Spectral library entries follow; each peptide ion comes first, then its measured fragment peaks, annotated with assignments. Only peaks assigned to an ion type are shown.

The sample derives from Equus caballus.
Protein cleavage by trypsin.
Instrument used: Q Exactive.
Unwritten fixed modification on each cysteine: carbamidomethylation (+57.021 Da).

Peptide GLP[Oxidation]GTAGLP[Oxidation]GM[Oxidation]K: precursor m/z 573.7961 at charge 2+
104.053 24 imm(M)
129.102 4 y1-H2O
143.118 76 a2
171.113 9 b2
212.103 3 GTA-H2O internal
230.114 5 GTA internal
242.150 3 AGL internal
254.113 20 P[Oxidation]GT-H2O internal
272.124 29 P[Oxidation]GT internal
276.138 11 y2-H2O
294.149 8 y2
343.162 8 P[Oxidation]GTA internal
351.169 6 y3
400.182 9 P[Oxidation]GTAG internal
446.207 22 y4-H2O
464.218 100 y4
485.272 28 a6
495.256 17 b6-H2O
513.266 12 b6
577.302 5 y5
634.323 15 y6
705.360 12 y7
788.398 4 y8-H2O
806.407 7 y8
863.429 11 y9
958.466 12 y10-H2O
976.477 22 y10
Estimated confidence: 0.90

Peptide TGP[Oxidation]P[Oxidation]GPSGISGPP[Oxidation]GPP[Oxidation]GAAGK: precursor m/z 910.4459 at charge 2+
129.102 16 y1-H2O
130.086 7 y1-NH3
131.082 6 a2
143.082 10 AA internal
147.113 14 y1
155.082 5 GP internal
159.077 27 b2
171.076 17 GP[Oxidation] internal
186.124 7 y2-H2O
199.108 5 P[Oxidation]P[Oxidation]-CO internal
204.134 37 y2
227.103 10 P[Oxidation]P[Oxidation] internal
242.114 8 GPS internal
254.114 10 b3-H2O
268.129 11 P[Oxidation]GP internal
272.124 13 b3
275.171 28 y3
284.124 26 GP[Oxidation]P[Oxidation] internal
339.166 10 PP[Oxidation]GA internal
341.145 6 GP[Oxidation]P[Oxidation]G internal
346.208 8 y4
385.171 5 b4
403.230 7 y5
410.204 6 PP[Oxidation]GAA internal
412.183 6 P[Oxidation]GPSG internal
468.208 7 P[Oxidation]P[Oxidation]GPS internal
509.236 5 P[Oxidation]GPP[Oxidation]GA internal
516.278 25 y6
613.331 58 y7
670.352 21 y8
778.371 5 b9-H2O
783.400 29 y9
796.385 7 b9
880.453 59 y10
937.474 36 y11
1024.506 41 y12
1194.612 12 y14
1378.699 11 y16
1435.720 9 y17
1548.766 33 y18
1643.806 7 y19-H2O
1661.813 100 y19
1718.834 6 y20
Estimated confidence: 0.90